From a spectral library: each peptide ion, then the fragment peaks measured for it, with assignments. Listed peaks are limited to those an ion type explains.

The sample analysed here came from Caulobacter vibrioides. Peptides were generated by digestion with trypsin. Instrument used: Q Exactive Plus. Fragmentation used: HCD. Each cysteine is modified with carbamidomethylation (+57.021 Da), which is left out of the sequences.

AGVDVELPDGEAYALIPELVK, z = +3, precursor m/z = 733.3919
585.3613,1.000 (y5)
698.4440,0.339 (y6)
882.5645,0.337 (y8)
811.5282,0.306 (y7)
340.1864,0.246 (int(ELP))
439.2569,0.170 (int(VELP))
684.3585,0.166 (b7)
227.1028,0.159 (int(PE))
399.1523,0.151 (int(PDGE))
1153.5400,0.149 (b12)
235.1077,0.148 (int(AY))
343.1621,0.125 (b4)
1045.6290,0.115 (y9)
207.1127,0.111 (int(AY-CO))
470.1882,0.111 (int(PDGEA))
359.2646,0.106 (y3)
571.2695,0.096 (b6)
270.1079,0.078 (int(PDG))
213.0868,0.078 (int(PD))
1082.4990,0.071 (b11)
414.2349,0.047 (a5)
187.1080,0.039 (int(VD-CO))
757.9116,0.037 (y14++)
633.2540,0.037 (int(PDGEAY))
246.1810,0.036 (y2)
453.2725,0.035 (int(LIPE))
228.1335,0.033 (b3)
442.2285,0.031 (b5)
272.1241,0.030 (int(GVD))
215.1032,0.029 (int(VD))
344.1451,0.029 (int(DVE))
185.1281,0.029 (int(AL))
1316.6136,0.028 (b13)
348.1915,0.027 (int(YAL))
199.1077,0.026 (int(PE-CO))
258.1092,0.024 (int(GEA))
656.3607,0.024 (a7)
342.2007,0.023 (int(VEL))
157.1332,0.022 (int(AL-CO))
Posterior probability: 99%

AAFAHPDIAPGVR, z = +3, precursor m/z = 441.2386
110.0715,1.000 (imm H)
824.4586,0.900 (y8)
115.0866,0.761 (a2)
120.0809,0.494 (imm F)
428.2614,0.379 (y4)
143.0813,0.330 (b2)
356.1723,0.283 (int(FAH))
612.3803,0.245 (y6)
175.1189,0.222 (y1)
411.2344,0.114 (y4-NH3)
727.4156,0.103 (y7)
209.1037,0.099 (int(AH))
214.6345,0.098 (y4++)
181.1088,0.092 (int(AH-CO))
219.1129,0.076 (int(AF))
625.8326,0.074 (y12++)
331.2085,0.073 (y3)
Posterior probability: 99%